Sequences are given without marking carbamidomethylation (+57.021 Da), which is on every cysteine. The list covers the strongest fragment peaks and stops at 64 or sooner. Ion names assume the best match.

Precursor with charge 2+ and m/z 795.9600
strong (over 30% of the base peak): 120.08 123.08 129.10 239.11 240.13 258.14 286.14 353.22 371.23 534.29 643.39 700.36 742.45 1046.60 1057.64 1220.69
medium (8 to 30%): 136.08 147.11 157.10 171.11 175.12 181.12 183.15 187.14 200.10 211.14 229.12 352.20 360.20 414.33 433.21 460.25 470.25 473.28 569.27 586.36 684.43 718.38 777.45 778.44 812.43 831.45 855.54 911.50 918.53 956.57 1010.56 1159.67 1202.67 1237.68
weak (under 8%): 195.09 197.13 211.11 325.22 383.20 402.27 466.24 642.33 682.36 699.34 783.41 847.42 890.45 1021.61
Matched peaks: y1 = 175.12, y3 = 360.20, y4 = 473.28, y5 = 586.36, y6 = 643.39, y7 = 742.45, y8 = 855.54, y9 = 956.57, y10 = 1057.64, y11 = 1220.69, b1 = 157.10, b2 = 258.14, b3 = 371.23, b4 = 534.29, y11-H2O = 1202.67, b2-H2O = 240.13, b3-H2O = 353.22, b6-H2O = 718.38, b7-H2O = 831.45, a1 = 129.10, int(GL) = 171.11, imm(Y) = 136.08
Plausible peptides:
1. [Carbamyl]-LTIYTTLVGLLNAR - 99%
Modifications: carbamylation on the N-terminus
Elemental formula: C72H123N19O21
Mass error: -5.4 ppm
Bond coverage: 12 of 13
Species: Homo sapiens
Measured neutral mass: 1589.905 Da
Residues whose order the peaks leave open: N12-A13

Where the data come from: Taxonomy: Homo sapiens. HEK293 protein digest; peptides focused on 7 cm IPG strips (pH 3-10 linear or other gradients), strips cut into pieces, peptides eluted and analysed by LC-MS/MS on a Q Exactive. Sample conditions: run type: fraction series; strain: HEK293; material: cells; dose: 1 mg peptide; fraction: 04. Enzymatic digestion was performed using trypsin. MS/MS fragmentation: HCD.